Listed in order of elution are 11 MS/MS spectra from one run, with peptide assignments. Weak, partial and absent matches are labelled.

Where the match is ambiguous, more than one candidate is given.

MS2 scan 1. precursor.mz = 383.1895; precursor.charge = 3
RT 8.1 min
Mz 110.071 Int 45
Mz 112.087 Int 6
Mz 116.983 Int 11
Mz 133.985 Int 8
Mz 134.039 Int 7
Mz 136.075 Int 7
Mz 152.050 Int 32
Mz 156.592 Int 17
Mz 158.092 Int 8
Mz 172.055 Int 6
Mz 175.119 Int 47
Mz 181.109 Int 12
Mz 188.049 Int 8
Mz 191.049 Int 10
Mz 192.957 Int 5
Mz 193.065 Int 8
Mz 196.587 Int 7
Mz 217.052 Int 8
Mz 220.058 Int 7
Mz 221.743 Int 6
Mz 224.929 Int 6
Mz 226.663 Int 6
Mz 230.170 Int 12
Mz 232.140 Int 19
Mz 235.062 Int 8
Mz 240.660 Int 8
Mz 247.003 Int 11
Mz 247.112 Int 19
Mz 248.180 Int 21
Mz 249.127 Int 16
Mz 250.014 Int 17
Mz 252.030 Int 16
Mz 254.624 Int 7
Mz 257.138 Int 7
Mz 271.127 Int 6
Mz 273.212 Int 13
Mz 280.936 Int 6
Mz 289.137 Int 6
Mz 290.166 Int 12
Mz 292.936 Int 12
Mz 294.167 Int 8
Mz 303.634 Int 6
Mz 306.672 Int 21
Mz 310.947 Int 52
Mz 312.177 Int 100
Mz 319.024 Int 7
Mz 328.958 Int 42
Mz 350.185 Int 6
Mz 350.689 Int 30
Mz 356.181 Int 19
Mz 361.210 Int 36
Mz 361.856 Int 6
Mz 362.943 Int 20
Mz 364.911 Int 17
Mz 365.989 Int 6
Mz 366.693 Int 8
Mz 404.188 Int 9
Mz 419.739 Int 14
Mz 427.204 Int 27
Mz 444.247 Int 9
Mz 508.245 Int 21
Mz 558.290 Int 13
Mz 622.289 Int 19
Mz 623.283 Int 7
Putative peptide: (tmt)-MM(ox)NVDHR (99%)
Mods: a TMT 6/10/11-plex tag on the N-terminus and oxidation on M2
Chemical formula: C43[13C]4H79N14[15N]O14S2
Mass error: -0.9 ppm
Precursor neutral mass: 1146.547 Da
Order not fixed by the main ion series: none
Annotation: {"110.071": "imm. H", "112.087": "imm. R-NH3", "156.592": "y2 2+", "158.092": "y1-NH3", "175.119": "y1", "230.170": "tag ion", "294.167": "y2-H2O", "312.177": "y2", "361.210": "b1", "361.856": "precursor-CH4SO 3+", "427.204": "y3", "444.247": "b2-CH4SO", "508.245": "b2", "558.290": "b3-CH4SO", "622.289": "b3", "623.283": "y5-NH3"}

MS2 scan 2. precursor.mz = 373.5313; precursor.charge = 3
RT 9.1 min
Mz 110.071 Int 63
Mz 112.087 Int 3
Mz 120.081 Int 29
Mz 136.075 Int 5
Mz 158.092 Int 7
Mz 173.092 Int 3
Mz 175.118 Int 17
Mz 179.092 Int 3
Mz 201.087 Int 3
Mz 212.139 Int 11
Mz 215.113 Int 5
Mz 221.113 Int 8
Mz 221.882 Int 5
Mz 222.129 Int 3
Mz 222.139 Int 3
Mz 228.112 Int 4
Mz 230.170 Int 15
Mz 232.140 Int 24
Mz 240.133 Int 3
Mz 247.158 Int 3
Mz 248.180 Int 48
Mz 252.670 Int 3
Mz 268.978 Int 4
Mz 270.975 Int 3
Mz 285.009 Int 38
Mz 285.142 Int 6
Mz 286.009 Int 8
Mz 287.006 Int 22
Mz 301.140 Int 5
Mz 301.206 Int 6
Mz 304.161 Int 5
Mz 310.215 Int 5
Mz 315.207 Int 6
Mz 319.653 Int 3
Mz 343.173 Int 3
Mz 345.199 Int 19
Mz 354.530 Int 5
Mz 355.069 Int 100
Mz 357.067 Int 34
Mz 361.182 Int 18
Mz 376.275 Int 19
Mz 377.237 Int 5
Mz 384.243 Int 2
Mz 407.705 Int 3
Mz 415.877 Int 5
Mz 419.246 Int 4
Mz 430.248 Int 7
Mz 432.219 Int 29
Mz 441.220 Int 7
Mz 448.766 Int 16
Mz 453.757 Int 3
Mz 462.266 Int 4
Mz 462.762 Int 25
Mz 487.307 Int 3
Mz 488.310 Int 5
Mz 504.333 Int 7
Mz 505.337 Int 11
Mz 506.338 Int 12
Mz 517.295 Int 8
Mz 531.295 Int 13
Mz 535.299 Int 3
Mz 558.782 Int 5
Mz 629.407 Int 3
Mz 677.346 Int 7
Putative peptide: (tmt)-AETFHER (60%)
Precursor neutral mass: 1117.572 Da
Annotation: {"110.071": "imm. H", "112.087": "imm. R-NH3", "120.081": "imm. F", "158.092": "y1-NH3", "175.118": "y1", "221.113": "y3 2+", "230.170": "tag ion", "301.206": "b1", "304.161": "y2", "430.248": "b2", "441.220": "y3", "531.295": "b3"}

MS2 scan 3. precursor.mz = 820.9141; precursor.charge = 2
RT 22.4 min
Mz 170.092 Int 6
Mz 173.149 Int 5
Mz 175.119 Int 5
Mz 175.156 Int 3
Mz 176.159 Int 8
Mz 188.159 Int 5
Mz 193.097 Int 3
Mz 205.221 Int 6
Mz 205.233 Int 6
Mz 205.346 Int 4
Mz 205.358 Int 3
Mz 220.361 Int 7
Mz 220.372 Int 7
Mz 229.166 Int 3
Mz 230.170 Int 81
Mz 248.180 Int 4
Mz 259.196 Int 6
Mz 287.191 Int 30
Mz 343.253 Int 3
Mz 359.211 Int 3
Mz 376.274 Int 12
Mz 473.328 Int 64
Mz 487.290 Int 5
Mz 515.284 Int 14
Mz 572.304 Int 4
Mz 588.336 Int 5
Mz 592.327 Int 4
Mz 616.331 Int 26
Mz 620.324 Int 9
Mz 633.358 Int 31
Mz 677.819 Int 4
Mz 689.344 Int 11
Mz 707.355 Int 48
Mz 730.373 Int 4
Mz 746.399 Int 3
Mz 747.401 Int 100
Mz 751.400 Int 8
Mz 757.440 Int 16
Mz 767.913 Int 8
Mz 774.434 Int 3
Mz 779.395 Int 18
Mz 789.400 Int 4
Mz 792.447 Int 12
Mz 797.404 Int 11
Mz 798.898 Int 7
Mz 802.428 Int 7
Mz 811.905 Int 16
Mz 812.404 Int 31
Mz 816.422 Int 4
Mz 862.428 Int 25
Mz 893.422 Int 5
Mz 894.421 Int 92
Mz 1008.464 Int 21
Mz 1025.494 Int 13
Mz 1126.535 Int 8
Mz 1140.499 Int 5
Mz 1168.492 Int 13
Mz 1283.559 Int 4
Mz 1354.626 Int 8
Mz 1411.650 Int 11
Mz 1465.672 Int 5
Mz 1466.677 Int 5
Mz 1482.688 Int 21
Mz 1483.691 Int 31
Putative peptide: (tmt)-GPMTYN(deam)NC(cam)PK(tmt) (99%)
Mods: a TMT 6/10/11-plex tag on the N-terminus, deamidation on N6, carbamidomethylation on C8 and a TMT 6/10/11-plex tag on K10
Chemical formula: C65[13C]8H115N15[15N]2O21S2
Mass error: +2.0 ppm
Precursor neutral mass: 1639.814 Da
Order not fixed by the main ion series: P2-M3
Annotation: {"230.170": "tag ion", "259.196": "a1", "287.191": "b1", "376.274": "y1", "473.328": "y2", "487.290": "a3", "515.284": "b3", "588.336": "a4", "616.331": "b4", "633.358": "y3", "677.819": "y9 2+", "730.373": "y4-NH3", "747.401": "y4", "751.400": "a5", "779.395": "b5", "811.905": "precursor-H2O 2+", "812.404": "precursor-NH3 2+", "862.428": "y5", "894.421": "b6", "1008.464": "b7", "1025.494": "y6", "1126.535": "y7", "1140.499": "a8", "1168.492": "b8", "1354.626": "y9"}

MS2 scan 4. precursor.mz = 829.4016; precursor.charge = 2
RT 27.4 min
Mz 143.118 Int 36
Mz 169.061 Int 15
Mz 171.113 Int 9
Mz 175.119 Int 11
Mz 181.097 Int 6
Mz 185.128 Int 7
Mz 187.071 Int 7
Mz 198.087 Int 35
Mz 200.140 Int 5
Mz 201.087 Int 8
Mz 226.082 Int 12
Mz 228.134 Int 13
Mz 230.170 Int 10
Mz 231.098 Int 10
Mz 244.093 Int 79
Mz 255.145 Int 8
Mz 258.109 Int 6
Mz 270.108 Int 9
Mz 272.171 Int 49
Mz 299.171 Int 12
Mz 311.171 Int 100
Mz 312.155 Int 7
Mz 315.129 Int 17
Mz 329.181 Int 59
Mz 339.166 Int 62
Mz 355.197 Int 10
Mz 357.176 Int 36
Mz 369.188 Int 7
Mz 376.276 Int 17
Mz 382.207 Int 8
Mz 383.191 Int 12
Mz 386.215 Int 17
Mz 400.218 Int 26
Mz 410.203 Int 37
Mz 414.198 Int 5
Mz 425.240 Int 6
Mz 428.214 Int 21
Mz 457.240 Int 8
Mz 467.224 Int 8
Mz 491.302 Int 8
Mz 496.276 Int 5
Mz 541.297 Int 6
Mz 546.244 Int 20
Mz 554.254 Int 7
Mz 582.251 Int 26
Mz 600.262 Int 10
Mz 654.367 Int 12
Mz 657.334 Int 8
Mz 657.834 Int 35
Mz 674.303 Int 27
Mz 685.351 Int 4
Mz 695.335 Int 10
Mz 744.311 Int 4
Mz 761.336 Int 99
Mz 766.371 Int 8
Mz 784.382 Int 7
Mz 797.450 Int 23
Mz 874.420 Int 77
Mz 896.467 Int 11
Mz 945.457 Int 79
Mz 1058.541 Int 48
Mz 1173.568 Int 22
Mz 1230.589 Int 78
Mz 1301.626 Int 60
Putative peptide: EGGIAGDLALSQC(cam)NPR (99%)
Mods: carbamidomethylation on C13
Chemical formula: C67H112N22O25S
Mass error: -0.2 ppm
Precursor neutral mass: 1656.789 Da
Order not fixed by the main ion series: E1-G2
Annotation: {"143.118": "int GI-CO", "169.061": "b2-H2O", "171.113": "int GI", "175.119": "y1", "185.128": "int IA", "187.071": "b2", "226.082": "b3-H2O", "228.134": "int GGI", "244.093": "b3", "255.145": "y2-NH3", "272.171": "y2", "299.171": "int GGIA", "329.181": "a4", "339.166": "b4-H2O", "357.176": "b4", "369.188": "y3-NH3", "386.215": "y3", "400.218": "a5", "410.203": "b5-H2O", "428.214": "b5", "467.224": "b6-H2O", "546.244": "y4", "582.251": "b7-H2O", "600.262": "b7", "674.303": "y5", "695.335": "b8-H2O", "744.311": "y6-NH3", "761.336": "y6", "766.371": "b9-H2O", "784.382": "b9", "874.420": "y7", "945.457": "y8", "1058.541": "y9", "1173.568": "y10", "1230.589": "y11", "1301.626": "y12"}

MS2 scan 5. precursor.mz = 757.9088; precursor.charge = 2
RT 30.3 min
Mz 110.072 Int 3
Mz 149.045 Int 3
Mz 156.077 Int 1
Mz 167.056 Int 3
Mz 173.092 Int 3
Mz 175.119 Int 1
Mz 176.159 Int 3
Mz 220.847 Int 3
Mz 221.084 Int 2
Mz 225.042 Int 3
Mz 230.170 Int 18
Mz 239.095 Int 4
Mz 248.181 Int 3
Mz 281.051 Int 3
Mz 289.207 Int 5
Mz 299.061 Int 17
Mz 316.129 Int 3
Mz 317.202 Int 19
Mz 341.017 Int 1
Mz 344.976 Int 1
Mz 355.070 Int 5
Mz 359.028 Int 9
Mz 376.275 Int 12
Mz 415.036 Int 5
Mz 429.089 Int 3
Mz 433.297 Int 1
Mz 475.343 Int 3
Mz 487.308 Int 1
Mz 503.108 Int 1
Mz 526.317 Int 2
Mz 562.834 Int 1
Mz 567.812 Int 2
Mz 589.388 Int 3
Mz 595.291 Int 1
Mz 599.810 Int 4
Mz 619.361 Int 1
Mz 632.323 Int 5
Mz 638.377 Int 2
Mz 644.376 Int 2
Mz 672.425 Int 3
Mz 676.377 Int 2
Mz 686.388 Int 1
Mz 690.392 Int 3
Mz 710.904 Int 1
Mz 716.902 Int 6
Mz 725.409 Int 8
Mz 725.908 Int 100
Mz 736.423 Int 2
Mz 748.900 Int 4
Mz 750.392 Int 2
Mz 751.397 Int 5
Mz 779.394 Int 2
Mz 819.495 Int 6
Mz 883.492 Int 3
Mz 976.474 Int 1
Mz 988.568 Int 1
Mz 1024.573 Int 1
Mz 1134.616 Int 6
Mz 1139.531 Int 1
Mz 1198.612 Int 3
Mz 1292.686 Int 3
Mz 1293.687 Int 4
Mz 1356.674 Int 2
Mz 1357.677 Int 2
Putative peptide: (tmt)-SPW(diox)FM(ox)NVK(tmt) (90%)
Mods: a TMT 6/10/11-plex tag on the N-terminus, dioxidation on W3, oxidation on M5 and a TMT 6/10/11-plex tag on K8
Chemical formula: C64[13C]8H109N13[15N]2O18S
Mass error: +1.7 ppm
Precursor neutral mass: 1513.803 Da
Order not fixed by the main ion series: P2-W3
Annotation: {"230.170": "tag ion", "289.207": "a1", "317.202": "b1", "376.275": "y1", "475.343": "y2", "567.812": "y7-CH4SO 2+", "589.388": "y3", "599.810": "y7 2+", "632.323": "b3", "672.425": "y4-CH4SO", "725.908": "precursor-CH4SO 2+", "736.423": "y4", "748.900": "precursor-H2O 2+", "751.397": "a4", "779.394": "b4", "819.495": "y5-CH4SO", "883.492": "y5", "976.474": "b6-CH4SO", "1134.616": "y7-CH4SO", "1139.531": "b7", "1198.612": "y7"}

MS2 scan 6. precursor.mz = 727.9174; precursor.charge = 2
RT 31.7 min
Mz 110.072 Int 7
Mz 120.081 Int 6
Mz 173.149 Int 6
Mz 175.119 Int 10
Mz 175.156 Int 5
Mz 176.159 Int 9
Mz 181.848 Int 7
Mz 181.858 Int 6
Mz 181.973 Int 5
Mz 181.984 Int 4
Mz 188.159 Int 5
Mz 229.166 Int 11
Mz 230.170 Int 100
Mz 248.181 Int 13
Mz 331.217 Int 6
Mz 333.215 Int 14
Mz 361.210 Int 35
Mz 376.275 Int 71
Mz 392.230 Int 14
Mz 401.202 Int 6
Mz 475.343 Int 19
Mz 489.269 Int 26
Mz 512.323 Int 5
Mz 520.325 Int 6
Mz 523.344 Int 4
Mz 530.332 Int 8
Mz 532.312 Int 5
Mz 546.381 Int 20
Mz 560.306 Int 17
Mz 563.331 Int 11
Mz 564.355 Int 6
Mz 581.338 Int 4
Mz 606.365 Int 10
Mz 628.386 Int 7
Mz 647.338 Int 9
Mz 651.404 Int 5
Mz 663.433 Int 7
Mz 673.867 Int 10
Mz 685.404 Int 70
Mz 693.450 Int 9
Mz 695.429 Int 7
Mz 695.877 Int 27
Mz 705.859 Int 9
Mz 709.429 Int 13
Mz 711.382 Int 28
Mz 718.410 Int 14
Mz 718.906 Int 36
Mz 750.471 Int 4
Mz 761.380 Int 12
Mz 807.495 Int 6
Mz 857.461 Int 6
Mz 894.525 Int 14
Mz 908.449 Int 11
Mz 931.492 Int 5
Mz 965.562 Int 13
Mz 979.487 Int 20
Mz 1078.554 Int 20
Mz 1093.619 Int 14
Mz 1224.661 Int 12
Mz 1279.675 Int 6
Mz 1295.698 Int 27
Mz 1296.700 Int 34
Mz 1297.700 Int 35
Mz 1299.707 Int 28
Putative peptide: (tmt)-MQASNFAVK(tmt) as its M+1 isotope (99%)
Mods: a TMT 6/10/11-plex tag on the N-terminus and a TMT 6/10/11-plex tag on K9
Chemical formula: C59[13C]8H110N14[15N]2O17S
Precursor neutral mass: 1453.820 Da (M+1 peak)
Order not fixed by the main ion series: none
Annotation: {"120.081": "imm. F", "230.170": "tag ion", "333.215": "a1", "361.210": "b1", "376.275": "y1", "475.343": "y2", "489.269": "b2", "532.312": "a3", "546.381": "y3", "560.306": "b3", "647.338": "b4", "693.450": "y4", "718.410": "precursor-H2O 2+", "718.906": "precursor-NH3 2+", "761.380": "b5", "807.495": "y5", "894.525": "y6", "908.449": "b6", "965.562": "y7", "979.487": "b7", "1078.554": "b8", "1093.619": "y8"}

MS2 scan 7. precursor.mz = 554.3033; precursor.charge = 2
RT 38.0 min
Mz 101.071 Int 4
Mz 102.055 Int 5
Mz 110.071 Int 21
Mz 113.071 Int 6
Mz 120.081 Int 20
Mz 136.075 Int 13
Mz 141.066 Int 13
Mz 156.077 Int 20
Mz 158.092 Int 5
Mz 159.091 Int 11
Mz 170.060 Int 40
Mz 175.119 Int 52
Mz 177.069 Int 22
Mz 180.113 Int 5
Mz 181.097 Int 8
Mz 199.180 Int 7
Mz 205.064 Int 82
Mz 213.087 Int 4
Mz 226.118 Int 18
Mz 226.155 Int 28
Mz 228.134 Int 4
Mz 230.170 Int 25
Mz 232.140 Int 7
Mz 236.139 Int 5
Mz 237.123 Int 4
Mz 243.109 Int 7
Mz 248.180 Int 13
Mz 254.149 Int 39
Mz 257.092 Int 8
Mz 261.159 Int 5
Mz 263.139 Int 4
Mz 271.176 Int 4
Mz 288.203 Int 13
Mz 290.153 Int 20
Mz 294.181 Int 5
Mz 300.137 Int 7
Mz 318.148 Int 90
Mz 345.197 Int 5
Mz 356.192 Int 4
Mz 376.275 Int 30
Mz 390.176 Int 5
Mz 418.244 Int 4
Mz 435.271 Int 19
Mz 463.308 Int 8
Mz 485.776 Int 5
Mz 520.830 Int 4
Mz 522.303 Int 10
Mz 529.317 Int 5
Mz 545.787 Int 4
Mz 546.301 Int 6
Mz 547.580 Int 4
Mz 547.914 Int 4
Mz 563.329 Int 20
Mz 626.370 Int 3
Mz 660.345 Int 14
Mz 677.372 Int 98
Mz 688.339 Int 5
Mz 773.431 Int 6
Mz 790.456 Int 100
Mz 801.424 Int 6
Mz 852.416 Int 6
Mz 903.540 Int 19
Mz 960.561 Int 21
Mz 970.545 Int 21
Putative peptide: M(ox)GLINQFLR (99%)
Mods: oxidation on M1
Chemical formula: C49H82N14O13S
Mass error: +1.3 ppm
Precursor neutral mass: 1106.592 Da
Order not fixed by the main ion series: none
Annotation: {"101.071": "imm. Q", "120.081": "imm. F", "141.066": "b2-CH4SO", "158.092": "y1-NH3", "175.119": "y1", "177.069": "a2", "205.064": "b2", "228.134": "int IN", "243.109": "int NQ", "254.149": "b3-CH4SO", "261.159": "int FL", "271.176": "y2-NH3", "288.203": "y2", "290.153": "a3", "300.137": "b3-H2O", "318.148": "b3", "356.192": "int INQ", "390.176": "int NQF", "418.244": "y3-NH3", "435.271": "y3", "522.303": "precursor-CH4SO 2+", "545.787": "precursor-NH3 2+", "546.301": "y4-NH3", "563.329": "y4", "660.345": "y5-NH3", "677.372": "y5", "773.431": "y6-NH3", "790.456": "y6", "903.540": "y7", "960.561": "y8"}

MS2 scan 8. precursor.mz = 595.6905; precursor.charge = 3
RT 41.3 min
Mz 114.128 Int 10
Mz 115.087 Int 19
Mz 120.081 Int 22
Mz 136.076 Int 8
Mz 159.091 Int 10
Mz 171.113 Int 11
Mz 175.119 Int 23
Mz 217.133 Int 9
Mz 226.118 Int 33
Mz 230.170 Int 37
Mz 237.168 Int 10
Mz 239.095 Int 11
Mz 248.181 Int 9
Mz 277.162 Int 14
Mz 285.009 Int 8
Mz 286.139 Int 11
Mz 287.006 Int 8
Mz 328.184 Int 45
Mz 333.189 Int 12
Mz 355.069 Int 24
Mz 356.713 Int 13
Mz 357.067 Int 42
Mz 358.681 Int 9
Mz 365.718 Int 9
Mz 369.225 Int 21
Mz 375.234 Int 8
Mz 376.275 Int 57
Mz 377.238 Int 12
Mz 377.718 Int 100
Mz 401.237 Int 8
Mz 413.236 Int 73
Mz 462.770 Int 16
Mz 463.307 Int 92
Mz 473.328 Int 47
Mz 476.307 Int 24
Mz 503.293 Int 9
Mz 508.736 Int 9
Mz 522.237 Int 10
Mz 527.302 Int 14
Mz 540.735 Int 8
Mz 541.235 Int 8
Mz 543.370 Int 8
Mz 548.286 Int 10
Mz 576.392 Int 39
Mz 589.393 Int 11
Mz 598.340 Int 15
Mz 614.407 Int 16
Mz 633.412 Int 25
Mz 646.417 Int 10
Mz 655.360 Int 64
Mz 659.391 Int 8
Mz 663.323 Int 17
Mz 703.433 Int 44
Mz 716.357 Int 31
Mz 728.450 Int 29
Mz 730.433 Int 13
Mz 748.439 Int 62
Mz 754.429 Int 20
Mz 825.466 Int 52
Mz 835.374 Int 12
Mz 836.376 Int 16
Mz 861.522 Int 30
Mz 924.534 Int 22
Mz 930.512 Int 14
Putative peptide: (tmt)-APEQVAVLN(deam)GLSK(tmt) (90%)
Mods: a TMT 6/10/11-plex tag on the N-terminus, deamidation on N9 and a TMT 6/10/11-plex tag on K13
Chemical formula: C74[13C]8H139N17[15N]2O24
Mass error: +2.6 ppm
Precursor neutral mass: 1784.050 Da
Order not fixed by the main ion series: A1-E3
Annotation: {"230.170": "tag ion", "286.139": "int LN(deam)G", "328.184": "int VLN(deam)", "365.718": "y5-H2O 2+", "376.275": "y1", "463.307": "y2", "527.302": "b3", "576.392": "y3", "633.412": "y4", "655.360": "b4", "730.433": "y5-H2O", "748.439": "y5", "754.429": "b5", "825.466": "b6", "861.522": "y6", "924.534": "b7"}

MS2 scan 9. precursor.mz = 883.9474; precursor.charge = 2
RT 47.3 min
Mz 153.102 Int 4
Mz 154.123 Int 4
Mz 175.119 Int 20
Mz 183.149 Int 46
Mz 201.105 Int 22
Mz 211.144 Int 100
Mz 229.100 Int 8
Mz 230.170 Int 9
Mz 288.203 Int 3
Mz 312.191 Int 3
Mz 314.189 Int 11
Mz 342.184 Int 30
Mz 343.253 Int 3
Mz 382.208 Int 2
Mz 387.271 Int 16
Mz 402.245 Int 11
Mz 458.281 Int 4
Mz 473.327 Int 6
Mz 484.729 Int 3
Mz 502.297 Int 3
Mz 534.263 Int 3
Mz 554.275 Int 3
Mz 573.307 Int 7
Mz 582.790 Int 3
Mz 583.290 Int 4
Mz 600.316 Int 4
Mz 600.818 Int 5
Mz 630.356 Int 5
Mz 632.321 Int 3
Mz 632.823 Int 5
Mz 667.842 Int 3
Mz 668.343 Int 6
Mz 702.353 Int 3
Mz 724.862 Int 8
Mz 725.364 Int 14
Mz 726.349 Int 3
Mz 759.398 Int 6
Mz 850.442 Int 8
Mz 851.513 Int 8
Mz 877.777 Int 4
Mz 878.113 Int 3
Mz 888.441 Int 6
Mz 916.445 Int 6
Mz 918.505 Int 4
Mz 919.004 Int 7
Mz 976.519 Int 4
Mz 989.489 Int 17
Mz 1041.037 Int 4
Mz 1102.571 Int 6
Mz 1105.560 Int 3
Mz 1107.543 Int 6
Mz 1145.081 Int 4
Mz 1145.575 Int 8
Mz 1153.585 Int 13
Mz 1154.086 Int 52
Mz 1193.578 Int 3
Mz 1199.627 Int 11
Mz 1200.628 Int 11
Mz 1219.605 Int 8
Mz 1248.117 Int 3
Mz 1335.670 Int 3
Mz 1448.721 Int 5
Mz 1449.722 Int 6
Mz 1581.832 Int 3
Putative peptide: (tmt)-IDDEVDSVFDNIR as its M+1 isotope (90%)
Mods: a TMT 6/10/11-plex tag on the N-terminus
Chemical formula: C73[13C]4H121N18[15N]O28
Precursor neutral mass: 1765.880 Da (M+1 peak)
Order not fixed by the main ion series: V5-D6, V8-D10
Annotation: {"175.119": "y1", "230.170": "tag ion", "288.203": "y2", "343.253": "b1", "382.208": "y6 2+", "402.245": "y3", "458.281": "b2", "573.307": "b3", "702.353": "b4", "850.442": "y7", "916.445": "b6", "1193.578": "y10"}

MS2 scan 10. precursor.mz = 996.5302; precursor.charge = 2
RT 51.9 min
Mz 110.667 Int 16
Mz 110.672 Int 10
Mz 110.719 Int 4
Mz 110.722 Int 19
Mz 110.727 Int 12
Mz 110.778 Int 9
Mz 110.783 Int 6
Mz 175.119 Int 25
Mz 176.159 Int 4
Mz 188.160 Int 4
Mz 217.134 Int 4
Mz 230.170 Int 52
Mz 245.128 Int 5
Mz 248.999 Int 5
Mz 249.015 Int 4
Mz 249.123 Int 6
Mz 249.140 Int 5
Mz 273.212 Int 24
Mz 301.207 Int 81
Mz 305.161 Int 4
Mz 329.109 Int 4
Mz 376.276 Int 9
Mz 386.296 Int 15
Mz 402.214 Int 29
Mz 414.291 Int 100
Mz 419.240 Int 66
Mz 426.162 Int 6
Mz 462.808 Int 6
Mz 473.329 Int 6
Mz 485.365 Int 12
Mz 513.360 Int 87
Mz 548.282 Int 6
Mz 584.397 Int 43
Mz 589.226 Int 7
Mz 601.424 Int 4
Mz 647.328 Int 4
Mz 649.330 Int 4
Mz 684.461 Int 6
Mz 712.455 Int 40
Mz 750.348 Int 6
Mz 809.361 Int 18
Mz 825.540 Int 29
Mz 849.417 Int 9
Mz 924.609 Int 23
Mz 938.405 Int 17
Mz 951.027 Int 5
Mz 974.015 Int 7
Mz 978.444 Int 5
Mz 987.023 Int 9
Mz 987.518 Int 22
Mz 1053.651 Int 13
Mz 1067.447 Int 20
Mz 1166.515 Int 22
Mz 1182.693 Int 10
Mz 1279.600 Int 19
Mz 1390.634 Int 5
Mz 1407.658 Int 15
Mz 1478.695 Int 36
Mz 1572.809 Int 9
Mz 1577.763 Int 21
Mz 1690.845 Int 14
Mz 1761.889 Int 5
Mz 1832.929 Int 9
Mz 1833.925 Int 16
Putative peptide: (tmt)-ALVAQLVEEC(cam)TEPFR as its M+1 isotope (99%)
Mods: a TMT 6/10/11-plex tag on the N-terminus and carbamidomethylation on C10
Chemical formula: C85[13C]4H144N21[15N]O27S
Precursor neutral mass: 1991.046 Da (M+1 peak)
Order not fixed by the main ion series: P13-F14
Annotation: {"175.119": "y1", "217.134": "int PF-CO", "230.170": "tag ion", "245.128": "int PF", "273.212": "a1", "301.207": "b1", "305.161": "y2-NH3", "386.296": "a2", "402.214": "y3-NH3", "414.291": "b2", "419.240": "y3", "485.365": "a3", "513.360": "b3", "548.282": "y4", "584.397": "b4", "649.330": "y5", "684.461": "a5", "712.455": "b5", "809.361": "y6", "825.540": "b6", "924.609": "b7", "938.405": "y7", "987.023": "precursor-H2O 2+", "987.518": "precursor-NH3 2+", "1053.651": "b8", "1067.447": "y8", "1166.515": "y9", "1182.693": "b9", "1279.600": "y10", "1390.634": "y11-NH3", "1407.658": "y11", "1478.695": "y12", "1572.809": "b12", "1577.763": "y13", "1690.845": "y14"}

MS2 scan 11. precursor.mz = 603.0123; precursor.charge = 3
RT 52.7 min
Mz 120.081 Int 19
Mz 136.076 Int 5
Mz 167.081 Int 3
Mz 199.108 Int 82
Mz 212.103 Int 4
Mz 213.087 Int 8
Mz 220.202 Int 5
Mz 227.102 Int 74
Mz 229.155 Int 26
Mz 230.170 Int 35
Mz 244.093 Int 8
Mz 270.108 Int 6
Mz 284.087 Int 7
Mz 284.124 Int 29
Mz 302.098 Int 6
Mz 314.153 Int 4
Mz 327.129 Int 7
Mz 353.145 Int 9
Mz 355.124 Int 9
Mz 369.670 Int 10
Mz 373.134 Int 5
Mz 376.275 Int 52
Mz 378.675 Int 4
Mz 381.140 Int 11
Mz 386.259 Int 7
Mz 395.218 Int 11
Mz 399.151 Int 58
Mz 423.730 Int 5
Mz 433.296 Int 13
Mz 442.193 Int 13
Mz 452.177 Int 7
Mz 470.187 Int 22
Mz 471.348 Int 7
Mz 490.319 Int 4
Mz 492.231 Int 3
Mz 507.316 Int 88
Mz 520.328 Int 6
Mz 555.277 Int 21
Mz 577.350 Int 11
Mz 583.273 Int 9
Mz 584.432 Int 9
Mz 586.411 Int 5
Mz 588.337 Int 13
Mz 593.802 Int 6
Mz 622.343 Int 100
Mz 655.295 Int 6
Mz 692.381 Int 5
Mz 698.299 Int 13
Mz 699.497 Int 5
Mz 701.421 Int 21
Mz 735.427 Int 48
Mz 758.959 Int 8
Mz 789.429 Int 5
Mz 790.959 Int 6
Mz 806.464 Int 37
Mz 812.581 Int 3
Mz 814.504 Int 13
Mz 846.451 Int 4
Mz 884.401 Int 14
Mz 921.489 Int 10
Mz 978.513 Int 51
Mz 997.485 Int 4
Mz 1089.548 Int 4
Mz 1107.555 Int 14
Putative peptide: (tmt)-MNILIFGPN(deam)GSGK(tmt) (99%)
Mods: a TMT 6/10/11-plex tag on the N-terminus, deamidation on N9 and a TMT 6/10/11-plex tag on K13
Chemical formula: C76[13C]8H137N17[15N]2O22S
Mass error: +2.0 ppm
Precursor neutral mass: 1806.015 Da
Order not fixed by the main ion series: M1-I3
Annotation: {"120.081": "imm. F", "230.170": "tag ion", "376.275": "y1", "395.218": "y6 2+", "423.730": "y7 2+", "433.296": "y2", "520.328": "y3", "577.350": "y4", "588.337": "b3", "692.381": "y5", "701.421": "b4", "789.429": "y6", "814.504": "b5", "846.451": "y7"}

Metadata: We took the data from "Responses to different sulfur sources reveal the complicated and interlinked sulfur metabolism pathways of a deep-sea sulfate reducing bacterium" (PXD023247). The sample analysed here came from Oceanidesulfovibrio marinus. The sample: run type: fraction series; strain: CS1; material: cells. Cleaved with trypsin. Spectra were acquired by HCD fragmentation; the instrument was Q Exactive Plus.